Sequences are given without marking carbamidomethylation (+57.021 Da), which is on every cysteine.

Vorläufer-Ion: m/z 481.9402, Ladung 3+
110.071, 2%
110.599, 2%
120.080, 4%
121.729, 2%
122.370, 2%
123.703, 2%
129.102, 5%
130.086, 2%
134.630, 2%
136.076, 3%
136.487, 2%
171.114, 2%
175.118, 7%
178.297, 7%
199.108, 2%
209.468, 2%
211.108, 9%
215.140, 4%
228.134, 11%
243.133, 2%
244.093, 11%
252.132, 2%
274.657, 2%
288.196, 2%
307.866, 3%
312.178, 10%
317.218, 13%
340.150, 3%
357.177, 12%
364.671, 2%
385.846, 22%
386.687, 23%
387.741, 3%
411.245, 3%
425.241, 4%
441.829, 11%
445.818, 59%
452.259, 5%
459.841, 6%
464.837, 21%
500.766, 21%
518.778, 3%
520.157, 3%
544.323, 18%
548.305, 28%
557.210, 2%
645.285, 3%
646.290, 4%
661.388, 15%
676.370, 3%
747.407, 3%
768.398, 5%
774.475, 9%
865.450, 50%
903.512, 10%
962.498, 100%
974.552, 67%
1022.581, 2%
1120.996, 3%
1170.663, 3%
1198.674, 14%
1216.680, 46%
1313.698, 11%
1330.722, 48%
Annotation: y5+ 661.388, y6+ 774.475, y6++ 387.741, y7+ 903.512, y7++ 452.259, y8+ 974.552, y9++ 544.323, b2+ 244.093, b3+ 357.177, y1-H2O+ 129.102, y1-NH3+ 130.086, b3-NH3+ 340.150
Proposed peptides:
- ENLIAELEEKKK: 0.98
Mods: none | Matched intensity: 21% | From protein: Sin3 histone deacetylase corepressor complex component SDS3 (SUDS3, Q9H7L9) | Position in protein: 148-159 | Species: Homo sapiens

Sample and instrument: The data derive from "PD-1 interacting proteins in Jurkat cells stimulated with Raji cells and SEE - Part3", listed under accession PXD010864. The sample derives from Homo sapiens. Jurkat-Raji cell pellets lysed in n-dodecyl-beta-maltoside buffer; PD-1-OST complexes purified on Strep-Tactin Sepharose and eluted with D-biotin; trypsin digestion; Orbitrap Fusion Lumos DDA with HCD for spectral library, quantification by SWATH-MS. Conditions of this sample: strain: Jurkat T cells with Raji B cells; material: cell lysate; extract: Strep-Tactin affinity purification of PD-1 complexes. Digest: trypsin. Mass spectrometer: Orbitrap Fusion Lumos. Note that fragments of known charge are reported as if singly charged.